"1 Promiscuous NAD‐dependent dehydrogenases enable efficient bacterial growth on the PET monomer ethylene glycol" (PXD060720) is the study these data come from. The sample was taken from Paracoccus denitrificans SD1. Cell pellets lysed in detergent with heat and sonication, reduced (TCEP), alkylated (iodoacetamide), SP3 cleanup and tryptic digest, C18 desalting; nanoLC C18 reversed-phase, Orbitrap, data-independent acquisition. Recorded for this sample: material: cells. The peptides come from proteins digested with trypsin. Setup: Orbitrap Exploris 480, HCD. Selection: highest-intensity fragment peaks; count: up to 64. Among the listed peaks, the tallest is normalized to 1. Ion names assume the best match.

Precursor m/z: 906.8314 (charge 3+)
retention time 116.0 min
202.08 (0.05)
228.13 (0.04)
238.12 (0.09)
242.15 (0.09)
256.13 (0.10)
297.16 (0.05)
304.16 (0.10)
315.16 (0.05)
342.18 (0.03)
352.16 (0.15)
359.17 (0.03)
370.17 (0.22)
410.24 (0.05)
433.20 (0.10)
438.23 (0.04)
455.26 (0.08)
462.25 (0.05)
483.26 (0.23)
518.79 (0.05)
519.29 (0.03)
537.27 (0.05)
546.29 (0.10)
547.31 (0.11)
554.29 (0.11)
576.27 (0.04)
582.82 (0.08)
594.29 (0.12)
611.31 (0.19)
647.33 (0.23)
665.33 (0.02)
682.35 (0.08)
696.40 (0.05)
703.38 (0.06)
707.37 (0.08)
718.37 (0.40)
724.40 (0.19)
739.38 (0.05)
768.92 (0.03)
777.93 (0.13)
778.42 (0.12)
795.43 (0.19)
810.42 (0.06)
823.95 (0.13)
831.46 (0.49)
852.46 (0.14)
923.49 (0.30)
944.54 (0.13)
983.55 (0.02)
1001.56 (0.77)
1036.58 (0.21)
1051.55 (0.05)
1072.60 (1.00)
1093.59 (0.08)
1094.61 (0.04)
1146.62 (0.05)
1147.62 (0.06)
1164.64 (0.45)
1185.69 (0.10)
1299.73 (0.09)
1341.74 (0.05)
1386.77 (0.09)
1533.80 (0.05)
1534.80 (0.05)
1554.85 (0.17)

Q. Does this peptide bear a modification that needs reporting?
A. Modifications to report: none.

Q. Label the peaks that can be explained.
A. y_2+ +ER (304.16), y_3+ +E (433.20), y_4+ +L (546.29), y_5+ +T (647.33), y_6+ +A (718.37), y_7+ +L (831.46), y_8+ +I (944.54), y_9+ +G (1001.56), y_10+ +A (1072.60), y_11+ +I (1185.69), y_12+ +N (1299.73), y_13+ +S (1386.77), y_15+ +PA (1554.85), y_15++ (777.93), b_3+ +IGA (242.15), b_5+ +PA (410.24), b_7+ +SN (611.31), b_8+ +I (724.40), b_9+ +A (795.43), b_10+ +G (852.46), b_11+ +A (923.49), b_12+ +I (1036.58), b_13+ +G (1093.59), b_14+ +A (1164.64), b_18+ (1533.80), y_5-H2O++ (315.16), y_9-H2O+ (983.55), y_15-H2O++ (768.92), b_7-NH3+ (594.29), b_8-NH3+ (707.37), b_14-H2O+ (1146.62), a_8+ (696.40), int(SN) (202.08), int(NI) (228.13), int(PAS-H2O) (238.12), int(PAS) (256.13), int(GAPA) (297.16), int(PASN) (370.17), int(PASNI) (483.26), int(PASNIA) (554.29), b_14-H2O+ isotope (1147.62), b_18+ isotope (1534.80)

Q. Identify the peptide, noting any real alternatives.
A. IGAPASNIAGAIGAPASNIAGILATLEER
Assignment confidence: 99%

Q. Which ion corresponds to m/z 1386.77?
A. The ion y_13+ gives the peak at m/z 1386.77; it corresponds to the last 13 residues (SNIAGILATLEER), charge 1+.

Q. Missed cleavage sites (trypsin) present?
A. There are none.

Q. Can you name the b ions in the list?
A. b3, b5, b7, b8, b9, b10, b11, b12, b13, b14 and b18.